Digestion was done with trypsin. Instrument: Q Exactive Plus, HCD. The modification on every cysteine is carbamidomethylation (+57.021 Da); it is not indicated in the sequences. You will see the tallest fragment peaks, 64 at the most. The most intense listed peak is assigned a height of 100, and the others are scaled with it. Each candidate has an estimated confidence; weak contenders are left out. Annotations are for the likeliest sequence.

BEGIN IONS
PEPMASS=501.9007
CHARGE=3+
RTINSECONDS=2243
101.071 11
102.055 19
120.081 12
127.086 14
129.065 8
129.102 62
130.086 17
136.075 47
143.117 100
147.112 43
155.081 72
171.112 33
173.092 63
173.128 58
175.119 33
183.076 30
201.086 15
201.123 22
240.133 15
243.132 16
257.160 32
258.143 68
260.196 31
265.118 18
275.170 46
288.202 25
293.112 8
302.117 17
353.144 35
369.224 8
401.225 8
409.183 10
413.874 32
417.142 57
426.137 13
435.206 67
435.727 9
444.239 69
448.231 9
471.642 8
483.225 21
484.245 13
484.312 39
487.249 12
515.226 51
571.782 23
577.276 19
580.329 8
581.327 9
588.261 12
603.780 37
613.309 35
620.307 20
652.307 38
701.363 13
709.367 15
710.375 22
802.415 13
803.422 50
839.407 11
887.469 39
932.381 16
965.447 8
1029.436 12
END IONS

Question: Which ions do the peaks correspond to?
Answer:
| m/z | ion |
|---|---|
| 147.112 | y1 |
| 275.170 | y2 |
| 487.249 | y4 |
| 887.469 | y7 |
| 444.239 | y7^2+ |
| 603.780 | y10^2+ |
| 652.307 | y11^2+ |
| 435.206 | y11^3+ |
| 201.086 | b2 |
| 129.102 | y1-18 |
| 130.086 | y1-17 |
| 257.160 | y2-18 |
| 258.143 | y2-17 |
| 435.727 | y7-17^2+ |
| 571.782 | y10-64^2+ |
| 620.307 | y11-64^2+ |
| 183.076 | b2-18 |
| 102.055 | a1 |
| 173.092 | a2 |
| 302.117 | int(PGM[+15.9949]) |
| 401.225 | int(PFR) |
| 417.142 | int(PGM[+15.9949]D) |
| 613.309 | int(PFRPD) |
| 101.071 | immonium Q |
| 120.081 | immonium F |

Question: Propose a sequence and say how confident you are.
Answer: EAPGM[+15.9949]DPFRPDQK [99%]